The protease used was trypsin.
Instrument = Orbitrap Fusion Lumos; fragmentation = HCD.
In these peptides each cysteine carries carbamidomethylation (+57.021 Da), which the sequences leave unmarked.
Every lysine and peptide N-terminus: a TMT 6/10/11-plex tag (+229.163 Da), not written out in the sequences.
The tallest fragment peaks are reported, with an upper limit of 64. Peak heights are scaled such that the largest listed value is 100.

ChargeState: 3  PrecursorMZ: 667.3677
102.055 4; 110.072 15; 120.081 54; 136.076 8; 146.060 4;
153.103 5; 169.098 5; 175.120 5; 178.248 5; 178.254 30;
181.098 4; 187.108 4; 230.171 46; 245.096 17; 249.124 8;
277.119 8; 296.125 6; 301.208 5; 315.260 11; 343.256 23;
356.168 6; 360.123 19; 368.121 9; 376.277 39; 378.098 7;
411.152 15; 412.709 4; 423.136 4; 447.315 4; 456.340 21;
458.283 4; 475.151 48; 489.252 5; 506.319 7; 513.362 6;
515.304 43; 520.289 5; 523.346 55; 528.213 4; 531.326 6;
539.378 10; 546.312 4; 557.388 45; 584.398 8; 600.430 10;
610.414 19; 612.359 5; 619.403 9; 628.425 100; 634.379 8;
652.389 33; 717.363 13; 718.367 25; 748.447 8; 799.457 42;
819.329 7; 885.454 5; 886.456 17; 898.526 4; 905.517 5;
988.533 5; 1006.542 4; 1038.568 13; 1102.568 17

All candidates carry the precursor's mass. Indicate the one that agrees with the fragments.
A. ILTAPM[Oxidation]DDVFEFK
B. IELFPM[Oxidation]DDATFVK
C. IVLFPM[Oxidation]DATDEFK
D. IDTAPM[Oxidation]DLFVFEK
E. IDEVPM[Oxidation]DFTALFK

A; ILTAPM[Oxidation]DDVFEFK. Matching the b and y ions to the spectrum gives 10 for A, 2 for B, 4 for C, 6 for D and 4 for E.

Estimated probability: 85%
Could also be: ILTAP[Oxidation]MDDVFEFK (10%)
Matched peaks for the leading candidate:
102.055,imm. E
120.081,imm. F
169.098,int. AP
230.171,cleaved tag
245.096,int. PM[Oxidation]
249.124,int. FE-CO
277.119,int. FE
315.260,a1
343.256,b1
360.123,int. PM[Oxidation]D
376.277,y1
378.098,int. M[Oxidation]DD
456.340,b2
475.151,int. PM[Oxidation]DD
506.319,y2-NH3
523.346,y2
539.378,b3-H2O
557.388,b3
600.430,a4
610.414,b4-H2O
628.425,b4
634.379,y3-H2O
652.389,y3
799.457,y4
898.526,y5
1038.568,b8-CH4SO
1102.568,b8